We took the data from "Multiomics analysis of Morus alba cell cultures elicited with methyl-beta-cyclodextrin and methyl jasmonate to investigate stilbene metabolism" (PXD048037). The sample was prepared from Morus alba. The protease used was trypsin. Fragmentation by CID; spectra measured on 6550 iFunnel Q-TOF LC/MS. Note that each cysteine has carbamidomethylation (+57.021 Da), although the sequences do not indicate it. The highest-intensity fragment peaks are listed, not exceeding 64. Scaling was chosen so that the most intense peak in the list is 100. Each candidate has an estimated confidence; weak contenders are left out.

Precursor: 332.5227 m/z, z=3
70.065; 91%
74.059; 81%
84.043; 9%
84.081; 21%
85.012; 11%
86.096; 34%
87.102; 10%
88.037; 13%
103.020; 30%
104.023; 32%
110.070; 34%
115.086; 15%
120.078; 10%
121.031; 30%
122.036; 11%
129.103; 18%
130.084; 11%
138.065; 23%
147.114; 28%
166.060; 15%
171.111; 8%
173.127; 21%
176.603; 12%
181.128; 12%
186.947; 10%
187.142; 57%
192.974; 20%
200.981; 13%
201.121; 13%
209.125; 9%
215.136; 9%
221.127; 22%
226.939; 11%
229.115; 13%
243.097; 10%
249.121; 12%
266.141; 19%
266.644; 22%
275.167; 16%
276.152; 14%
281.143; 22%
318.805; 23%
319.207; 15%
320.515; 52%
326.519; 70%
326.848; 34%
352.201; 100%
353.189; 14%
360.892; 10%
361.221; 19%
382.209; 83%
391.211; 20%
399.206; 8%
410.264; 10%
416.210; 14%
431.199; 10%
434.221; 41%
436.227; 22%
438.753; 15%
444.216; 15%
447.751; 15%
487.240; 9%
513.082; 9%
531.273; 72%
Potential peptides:
#1 TIHIPTGEK (0.99)
Explained intensity: 57%
Bonds covered: 7 of 8
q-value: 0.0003
Residues the ladder does not order: T6-G7
Peak labels:
mz,ion
147.11,y(1)
74.06,y(1)^2
276.15,y(2)
434.22,y(4)
531.27,y(5)
266.14,y(5)^2
391.21,y(7)^2
447.75,y(8)^2
215.14,b(2)
352.20,b(3)
176.60,b(3)^2
130.08,y(1)-17
416.21,y(4)-18
382.21,y(7)-18^2
438.75,y(8)-18^2
187.14,a(2)
326.52,prec-18^3
326.85,prec-17^3
70.07,imm. P
84.04,imm. E-18
84.08,imm. K-17
86.10,imm. L/I
110.07,imm. H